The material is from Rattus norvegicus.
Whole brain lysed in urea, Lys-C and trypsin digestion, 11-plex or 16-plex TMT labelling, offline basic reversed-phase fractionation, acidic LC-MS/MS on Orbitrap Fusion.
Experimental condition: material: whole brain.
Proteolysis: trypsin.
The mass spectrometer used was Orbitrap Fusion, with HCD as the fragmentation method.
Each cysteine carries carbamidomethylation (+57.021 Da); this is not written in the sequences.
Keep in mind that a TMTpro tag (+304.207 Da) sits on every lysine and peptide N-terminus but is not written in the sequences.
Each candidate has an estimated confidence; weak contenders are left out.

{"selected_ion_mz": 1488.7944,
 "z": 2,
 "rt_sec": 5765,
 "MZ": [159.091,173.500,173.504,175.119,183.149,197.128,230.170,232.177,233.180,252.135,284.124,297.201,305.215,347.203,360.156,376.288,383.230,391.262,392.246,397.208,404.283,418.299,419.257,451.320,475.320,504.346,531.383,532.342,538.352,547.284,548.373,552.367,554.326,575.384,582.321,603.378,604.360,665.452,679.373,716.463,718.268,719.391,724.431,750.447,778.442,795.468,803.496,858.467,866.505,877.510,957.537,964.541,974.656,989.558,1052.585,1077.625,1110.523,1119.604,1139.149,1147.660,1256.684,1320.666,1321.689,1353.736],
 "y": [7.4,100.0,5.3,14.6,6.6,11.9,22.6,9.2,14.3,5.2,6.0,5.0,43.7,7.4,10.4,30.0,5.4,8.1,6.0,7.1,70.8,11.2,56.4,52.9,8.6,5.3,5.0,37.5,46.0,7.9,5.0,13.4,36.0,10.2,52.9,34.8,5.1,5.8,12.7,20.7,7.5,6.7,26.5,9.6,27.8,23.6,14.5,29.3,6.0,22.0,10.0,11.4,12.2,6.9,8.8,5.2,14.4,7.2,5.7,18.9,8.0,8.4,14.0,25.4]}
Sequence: VQALSADEGTSFLPGELVPTLAETAR
Chance of being right: 99%
Elemental formula: C125[13C]7H215N31[15N]2O44
Explained intensity: 34%
Protein: exo-alpha-sialidase (Neu4, A0ABK0LTJ9)
Protein positions: 272-297
Measured neutral mass: 2975.574 Da
Residues the ladder does not order: A6-D7, E8-L13, G15-L17, P19-L21, A22-E23, T24-A25
Explained peaks:
175.12,y1
284.12,PGE internal
305.22,cleaved tag
347.20,y3
376.29,a1
383.23,PTLA internal
397.21,LPGE internal
404.28,b1
504.35,a2
532.34,b2
547.28,y5
575.38,a3
603.38,b3
716.46,b4
803.50,b5
858.47,y8
957.54,y9
989.56,b7
1256.68,y12
1353.74,y13